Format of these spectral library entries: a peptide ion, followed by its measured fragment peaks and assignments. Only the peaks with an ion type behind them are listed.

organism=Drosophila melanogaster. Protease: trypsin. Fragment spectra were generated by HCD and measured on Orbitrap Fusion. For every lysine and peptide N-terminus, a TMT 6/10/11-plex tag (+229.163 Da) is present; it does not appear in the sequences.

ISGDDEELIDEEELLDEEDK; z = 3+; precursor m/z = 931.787
215.139,36 (int EL-CO)
217.082,91 (int DE-CO)
229.118,80 (int ID)
230.170,582 (tag ion)
231.098,33 (int EE-CO)
241.082,138 (int EE-H2O)
243.134,32 (int EL)
245.077,229 (int DE)
259.092,187 (int EE)
315.259,47 (a1)
342.202,61 (int LID)
343.254,113 (b1)
356.109,56 (int DEE-H2O)
358.161,51 (int IDE)
374.119,130 (int DEE)
376.275,549 (y1)
430.286,45 (b2)
491.302,242 (y2)
503.162,46 (int DEEE)
602.335,175 (b4)
620.345,215 (y3)
717.362,277 (b5)
731.377,83 (y4-H2O)
749.388,272 (y4)
818.409,39 (a6)
846.404,322 (b6)
864.415,467 (y5)
947.452,126 (a7)
957.436,33 (b7-H2O)
975.447,999 (b7)
977.500,254 (y6)
1060.536,81 (a8)
1070.517,39 (b8-H2O)
1088.531,641 (b8)
1090.585,56 (y7)
1091.590,59 (y7 isotope)
1201.615,232 (b9)
1219.624,42 (y8)
1316.642,120 (b10)
1445.683,31 (b11)
1446.687,35 (b11 isotope)
ID confidence: almost certain